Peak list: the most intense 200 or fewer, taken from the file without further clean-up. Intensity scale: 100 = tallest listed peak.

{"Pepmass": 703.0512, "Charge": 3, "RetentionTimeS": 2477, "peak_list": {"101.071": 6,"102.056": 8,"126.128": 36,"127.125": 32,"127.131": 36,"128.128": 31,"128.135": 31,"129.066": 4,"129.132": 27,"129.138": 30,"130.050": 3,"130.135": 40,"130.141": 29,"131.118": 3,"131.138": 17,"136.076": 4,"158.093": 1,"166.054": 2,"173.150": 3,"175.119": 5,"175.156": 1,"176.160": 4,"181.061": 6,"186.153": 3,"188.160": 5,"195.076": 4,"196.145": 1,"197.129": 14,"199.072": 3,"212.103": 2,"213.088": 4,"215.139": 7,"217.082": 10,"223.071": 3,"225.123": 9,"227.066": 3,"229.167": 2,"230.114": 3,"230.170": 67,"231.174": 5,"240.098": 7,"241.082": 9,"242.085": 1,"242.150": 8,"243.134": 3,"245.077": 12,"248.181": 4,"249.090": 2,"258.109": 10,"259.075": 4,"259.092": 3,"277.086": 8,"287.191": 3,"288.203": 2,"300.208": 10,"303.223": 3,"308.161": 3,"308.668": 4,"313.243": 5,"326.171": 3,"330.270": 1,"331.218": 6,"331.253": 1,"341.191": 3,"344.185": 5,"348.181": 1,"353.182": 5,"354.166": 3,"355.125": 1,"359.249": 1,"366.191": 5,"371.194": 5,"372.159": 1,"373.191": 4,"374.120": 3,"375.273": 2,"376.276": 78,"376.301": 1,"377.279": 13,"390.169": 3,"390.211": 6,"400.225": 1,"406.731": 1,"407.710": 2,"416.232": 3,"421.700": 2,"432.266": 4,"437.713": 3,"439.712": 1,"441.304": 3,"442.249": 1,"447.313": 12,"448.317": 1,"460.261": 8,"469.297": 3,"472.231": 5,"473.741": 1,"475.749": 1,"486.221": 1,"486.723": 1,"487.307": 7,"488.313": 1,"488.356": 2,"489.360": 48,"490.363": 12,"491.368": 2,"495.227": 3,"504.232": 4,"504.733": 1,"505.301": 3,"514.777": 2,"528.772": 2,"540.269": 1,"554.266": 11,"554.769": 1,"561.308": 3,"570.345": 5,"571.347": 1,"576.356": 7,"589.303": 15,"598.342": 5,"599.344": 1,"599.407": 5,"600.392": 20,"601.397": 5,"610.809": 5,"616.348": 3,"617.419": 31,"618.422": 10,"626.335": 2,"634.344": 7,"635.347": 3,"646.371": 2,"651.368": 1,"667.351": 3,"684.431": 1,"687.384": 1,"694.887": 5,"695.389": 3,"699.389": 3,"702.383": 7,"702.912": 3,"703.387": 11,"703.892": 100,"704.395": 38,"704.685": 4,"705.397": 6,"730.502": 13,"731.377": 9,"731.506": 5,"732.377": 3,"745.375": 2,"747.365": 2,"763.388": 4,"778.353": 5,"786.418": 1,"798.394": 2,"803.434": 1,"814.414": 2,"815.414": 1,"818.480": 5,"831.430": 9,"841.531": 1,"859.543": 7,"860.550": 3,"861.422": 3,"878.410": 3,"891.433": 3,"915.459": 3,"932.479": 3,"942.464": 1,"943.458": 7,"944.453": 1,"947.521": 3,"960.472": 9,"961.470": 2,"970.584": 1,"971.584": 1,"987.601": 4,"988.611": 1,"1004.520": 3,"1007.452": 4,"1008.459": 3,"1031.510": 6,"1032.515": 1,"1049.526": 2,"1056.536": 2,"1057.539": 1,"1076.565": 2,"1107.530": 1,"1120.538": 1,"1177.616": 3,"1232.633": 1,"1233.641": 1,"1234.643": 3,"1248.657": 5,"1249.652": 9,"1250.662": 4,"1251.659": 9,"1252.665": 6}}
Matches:
1. DEEK(tmt)M(ox)ELQEIQLK(tmt): 50%
2. DEEK(tmt)M(ox)EIQEIQLK(tmt): 50%
Matched peaks for the first candidate:
- 101.071: immonium Q
- 102.056: immonium E
- 126.128: reporter ion
- 127.125: reporter ion
- 127.131: reporter ion
- 128.128: reporter ion
- 128.135: reporter ion
- 129.132: reporter ion
- 129.138: reporter ion
- 130.135: reporter ion
- 130.141: reporter ion
- 131.138: reporter ion
- 217.082: a2
- 227.066: b2-H2O
- 230.170: intact tag
- 231.174: intact tag iso1
- 245.077: b2
- 353.182: int. ELQ-H2O
- 359.249: y1-NH3
- 366.191: b4++
- 371.194: int. ELQ
- 372.159: int. M(ox)EL-H2O
- 374.120: b3
- 376.276: y1
- 377.279: y1 iso1
- 390.169: int. M(ox)EL
- 439.712: b5++
- 489.360: y2
- 490.363: y2 iso1
- 491.368: y2 iso2
- 495.227: b6-H2O++
- 504.232: b6++
- 504.733: b6++ iso1
- 598.342: int. EEK(tmt)-H2O
- 599.344: int. EEK(tmt)-H2O iso1
- 599.407: y3-H2O
- 600.392: y3-NH3
- 601.397: y3-NH3 iso1
- 616.348: int. EEK(tmt)
- 617.419: y3
- 618.422: y3 iso1
- 634.344: int. EK(tmt)M(ox)
- 635.347: int. EK(tmt)M(ox) iso1
- 703.387: a4
- 730.502: y4
- 731.377: b4
- 731.506: y4 iso1
- 732.377: b4 iso1
- 763.388: int. EEK(tmt)M(ox)
- 814.414: b5-CH4SO
- 815.414: b5-CH4SO iso1
- 841.531: y5-H2O
- 859.543: y5
- 860.550: y5 iso1
- 878.410: b5
- 943.458: b6-CH4SO
- 944.453: b6-CH4SO iso1
- 970.584: y6-NH3
- 971.584: y6-NH3 iso1
- 987.601: y6
- 988.611: y6 iso1
- 1007.452: b6
- 1008.459: b6 iso1
- 1056.536: b7-CH4SO
- 1057.539: b7-CH4SO iso1
- 1120.538: b7

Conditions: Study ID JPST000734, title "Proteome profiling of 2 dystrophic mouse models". Species sampled: Mus musculus. For digestion, trypsin was used. For these measurements the instrument was Q Exactive and fragmentation was done by HCD.